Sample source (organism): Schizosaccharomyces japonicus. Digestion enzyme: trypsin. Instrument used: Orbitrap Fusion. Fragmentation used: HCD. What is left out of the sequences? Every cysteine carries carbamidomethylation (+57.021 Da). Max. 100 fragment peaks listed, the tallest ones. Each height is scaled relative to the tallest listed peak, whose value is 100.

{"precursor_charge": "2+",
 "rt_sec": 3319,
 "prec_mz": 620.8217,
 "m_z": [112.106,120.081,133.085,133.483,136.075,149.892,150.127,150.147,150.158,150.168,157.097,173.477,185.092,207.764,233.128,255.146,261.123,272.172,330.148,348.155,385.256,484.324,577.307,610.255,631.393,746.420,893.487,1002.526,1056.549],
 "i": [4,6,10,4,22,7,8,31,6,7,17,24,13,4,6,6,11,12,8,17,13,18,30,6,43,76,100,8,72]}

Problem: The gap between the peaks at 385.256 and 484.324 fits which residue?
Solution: Observed difference: 99.068. Matching residue: valine (V). Residue mass: 99.068.

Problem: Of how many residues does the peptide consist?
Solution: Residue count: 10.

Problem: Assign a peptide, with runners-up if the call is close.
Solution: SPYFDFVLPR
Match confidence: 0.99

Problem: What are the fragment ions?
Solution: 120.081 Imm-F, 136.075 Imm-Y, 157.097 a2, 185.092 b2, 233.128 internal-PY-CO, 255.146 y2-NH3, 261.123 internal-PY, 272.172 y2, 330.148 b3-H2O, 348.155 b3, 385.256 y3, 484.324 y4, 577.307 y9++, 610.255 b5, 631.393 y5, 746.420 y6, 893.487 y7, 1056.549 y8

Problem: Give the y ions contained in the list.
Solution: y2, y3, y4, y5, y6, y7, y8 and y9.

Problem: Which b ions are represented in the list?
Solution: b2, b3 and b5.

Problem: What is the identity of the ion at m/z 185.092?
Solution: That's b2 at m/z 185.092, in other words the first 2 residues (SP), charge 1+.

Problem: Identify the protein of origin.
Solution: Acetolactate synthase (ilv1, B6K5L0), residues 124 to 133.